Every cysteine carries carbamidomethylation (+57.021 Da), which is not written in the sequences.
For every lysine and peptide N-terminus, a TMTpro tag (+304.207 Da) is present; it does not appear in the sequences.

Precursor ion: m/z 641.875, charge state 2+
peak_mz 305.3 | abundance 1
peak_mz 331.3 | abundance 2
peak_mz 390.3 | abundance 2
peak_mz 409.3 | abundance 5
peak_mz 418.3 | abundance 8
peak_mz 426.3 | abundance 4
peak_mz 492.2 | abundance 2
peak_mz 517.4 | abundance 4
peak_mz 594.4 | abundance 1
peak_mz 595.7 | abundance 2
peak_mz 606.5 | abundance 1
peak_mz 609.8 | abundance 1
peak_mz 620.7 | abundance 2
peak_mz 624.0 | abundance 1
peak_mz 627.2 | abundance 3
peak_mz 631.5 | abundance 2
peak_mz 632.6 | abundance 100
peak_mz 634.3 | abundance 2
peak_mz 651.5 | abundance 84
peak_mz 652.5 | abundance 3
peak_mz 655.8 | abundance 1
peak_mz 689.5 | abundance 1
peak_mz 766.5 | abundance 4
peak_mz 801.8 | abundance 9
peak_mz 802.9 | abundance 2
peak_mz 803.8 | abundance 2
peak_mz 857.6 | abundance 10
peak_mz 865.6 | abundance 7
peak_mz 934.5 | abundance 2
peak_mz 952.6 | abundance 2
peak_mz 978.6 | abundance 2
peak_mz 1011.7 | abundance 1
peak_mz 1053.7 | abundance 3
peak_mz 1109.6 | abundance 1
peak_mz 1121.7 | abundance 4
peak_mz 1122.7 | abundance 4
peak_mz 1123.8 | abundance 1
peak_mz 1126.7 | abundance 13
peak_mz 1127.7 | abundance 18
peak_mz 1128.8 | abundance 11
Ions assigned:
mz,ion
409.3,y4-17
418.3,b1
426.3,y4
517.4,b2
634.3,y7-17
651.5,y7
652.5,y7 13C
689.5,b4
766.5,y8
857.6,b6
865.6,y9
1011.7,b8
Candidate: LVDGPAPGPR
Probability correct: 0.99
Mods: only the fixed ones
Monoisotopic mass: 1281.7366 Da
Termini: one end was not made by the enzyme

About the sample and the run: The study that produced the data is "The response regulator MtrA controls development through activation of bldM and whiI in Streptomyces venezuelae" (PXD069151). The sample material stems from Streptomyces venezuelae. Mycelium from 5-day agar colonies lysed (SDS, French press, boiling), methanol/chloroform precipitated, trypsin digested, TMT16plex (12 channels) labelled, pooled, high-pH reversed-phase fractionated, analysed on Orbitrap Eclipse with RTS. Recorded for this sample: strain: NRRL B-65442; material: mycelium from agar colonies; time: 5 days; mixed channels: wild type and mtrA deletion, each on MYM agar and R2YE agar; genome: NZ_CP018074.1. The enzyme used for digestion was trypsin. Instrument: Orbitrap Eclipse; fragmentation: CID. Fragments were measured at unit resolution, so match them within 0.5 m/z.